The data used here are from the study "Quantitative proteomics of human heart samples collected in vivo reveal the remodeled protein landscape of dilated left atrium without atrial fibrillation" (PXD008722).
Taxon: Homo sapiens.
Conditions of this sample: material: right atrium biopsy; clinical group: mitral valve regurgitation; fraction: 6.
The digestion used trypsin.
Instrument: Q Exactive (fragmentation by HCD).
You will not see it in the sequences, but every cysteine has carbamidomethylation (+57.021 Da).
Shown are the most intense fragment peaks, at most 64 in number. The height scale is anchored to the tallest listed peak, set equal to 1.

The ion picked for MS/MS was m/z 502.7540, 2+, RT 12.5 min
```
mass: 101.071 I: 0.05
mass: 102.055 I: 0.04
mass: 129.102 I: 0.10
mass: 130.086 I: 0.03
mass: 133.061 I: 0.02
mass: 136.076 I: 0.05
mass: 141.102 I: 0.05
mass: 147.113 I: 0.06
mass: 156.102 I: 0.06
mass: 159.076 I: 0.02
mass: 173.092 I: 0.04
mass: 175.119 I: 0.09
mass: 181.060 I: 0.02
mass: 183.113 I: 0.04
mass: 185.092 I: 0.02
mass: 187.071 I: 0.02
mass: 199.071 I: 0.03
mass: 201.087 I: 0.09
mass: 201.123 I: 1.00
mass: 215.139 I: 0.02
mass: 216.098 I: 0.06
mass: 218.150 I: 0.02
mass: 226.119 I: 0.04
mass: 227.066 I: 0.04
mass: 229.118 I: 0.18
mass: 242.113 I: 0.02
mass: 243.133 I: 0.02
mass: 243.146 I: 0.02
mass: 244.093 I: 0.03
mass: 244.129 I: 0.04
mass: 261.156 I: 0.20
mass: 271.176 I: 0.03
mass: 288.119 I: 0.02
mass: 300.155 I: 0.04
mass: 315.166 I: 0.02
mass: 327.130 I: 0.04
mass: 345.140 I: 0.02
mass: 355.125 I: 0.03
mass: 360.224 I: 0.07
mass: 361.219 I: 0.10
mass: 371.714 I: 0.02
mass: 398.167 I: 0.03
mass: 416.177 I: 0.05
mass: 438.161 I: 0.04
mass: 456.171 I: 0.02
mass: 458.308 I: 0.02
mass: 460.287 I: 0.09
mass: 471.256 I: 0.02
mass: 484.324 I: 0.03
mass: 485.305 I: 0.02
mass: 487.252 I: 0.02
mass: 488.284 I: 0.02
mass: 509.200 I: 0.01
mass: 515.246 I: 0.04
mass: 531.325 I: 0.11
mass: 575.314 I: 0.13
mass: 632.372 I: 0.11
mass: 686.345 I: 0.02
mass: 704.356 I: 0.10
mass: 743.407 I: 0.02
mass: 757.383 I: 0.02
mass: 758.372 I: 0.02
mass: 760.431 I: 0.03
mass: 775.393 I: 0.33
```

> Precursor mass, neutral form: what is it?
Subtract 1.00728 from the m/z and multiply the result by 2: 1003.493 Da.

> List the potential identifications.
EDQTAVSVR
How sure: near certain

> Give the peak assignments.
y1 at 175.119, y3 at 361.219, y4 at 460.287, y5 at 531.325, y6 at 632.372, y7 at 760.431, y7-NH3 at 743.407, y7-H2O²⁺ at 371.714, b2-H2O at 227.066, b3-H2O at 355.125, b4-H2O at 456.171, a1 at 102.055, a3 at 345.140, immonium Q at 101.071

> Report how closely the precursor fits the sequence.
Referenced to the computed m/z of 502.7540, the error is 0.0 ppm.

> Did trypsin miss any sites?
Count: 0.

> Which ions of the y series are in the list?
y1, y3, y4, y5, y6 and y7.

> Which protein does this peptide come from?
Microtubule-actin cross-linking factor 1, isoforms 1/2/3/4/5 (MACF1, Q9UPN3), residues 2120 to 2128.